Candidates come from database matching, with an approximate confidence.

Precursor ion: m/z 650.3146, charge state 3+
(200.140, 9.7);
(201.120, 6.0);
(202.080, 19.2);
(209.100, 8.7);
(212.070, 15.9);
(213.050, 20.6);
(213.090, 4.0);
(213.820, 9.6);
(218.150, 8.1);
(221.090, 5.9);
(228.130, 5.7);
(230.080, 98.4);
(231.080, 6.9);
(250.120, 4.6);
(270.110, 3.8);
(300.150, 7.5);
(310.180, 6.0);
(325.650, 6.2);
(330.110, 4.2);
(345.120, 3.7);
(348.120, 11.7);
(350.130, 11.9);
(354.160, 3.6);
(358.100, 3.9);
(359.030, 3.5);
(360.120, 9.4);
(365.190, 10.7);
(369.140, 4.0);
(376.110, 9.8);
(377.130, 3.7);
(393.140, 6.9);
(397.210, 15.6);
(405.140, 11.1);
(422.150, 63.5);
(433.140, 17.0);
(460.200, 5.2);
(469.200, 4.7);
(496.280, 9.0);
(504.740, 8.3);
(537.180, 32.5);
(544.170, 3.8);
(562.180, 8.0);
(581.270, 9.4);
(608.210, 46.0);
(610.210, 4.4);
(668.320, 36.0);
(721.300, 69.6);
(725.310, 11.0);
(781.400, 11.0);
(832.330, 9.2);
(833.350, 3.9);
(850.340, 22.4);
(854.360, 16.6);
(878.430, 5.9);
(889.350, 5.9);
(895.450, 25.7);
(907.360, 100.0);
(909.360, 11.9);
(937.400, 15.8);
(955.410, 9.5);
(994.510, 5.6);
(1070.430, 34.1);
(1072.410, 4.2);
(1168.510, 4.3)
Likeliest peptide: HAGVTDSGETVNIGDVSYK
P(correct): 99%
Next best: none
Mods: none; Elemental formula: C82H129N23O32; Calculated monoisotopic mass: 1947.9174 Da; Error: +2.3 ppm; Matched intensity: 22%; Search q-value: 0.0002; Source protein: von Willebrand factor A domain-containing protein 8 (Vwa8, A0A0G2K3W1); Protein positions: 47-65; Taxon: Rattus norvegicus; Neutral mass: 1947.922 Da; Specificity: one end was not made by the enzyme; Order not shown by the fragments: H1-A2, G3-V4, T5-D6, S7-G8, G14-D15, Y18-K19
Peak labels: 209.100 b(2) | 310.180 y(2) | 325.650 b(7)-H2O 2+ | 354.160 b(8)-H2O 2+ | 365.190 b(4) | 397.210 y(3) | 469.200 b(10)-H2O 2+ | 496.280 y(4) | 581.270 b(6) | 668.320 y(6) | 725.310 b(8) | 781.400 y(7) | 854.360 b(9) | 878.430 y(8)-NH3 | 895.450 y(8) | 937.400 b(10)-H2O | 955.410 b(10) | 994.510 y(9) | 1168.510 b(12)

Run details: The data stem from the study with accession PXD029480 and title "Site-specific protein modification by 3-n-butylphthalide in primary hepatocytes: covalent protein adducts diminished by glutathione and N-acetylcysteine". Sample source (organism): Rattus norvegicus. Proteolysis was carried out with trypsin. What were the spectra measured on? Q Exactive HF-X.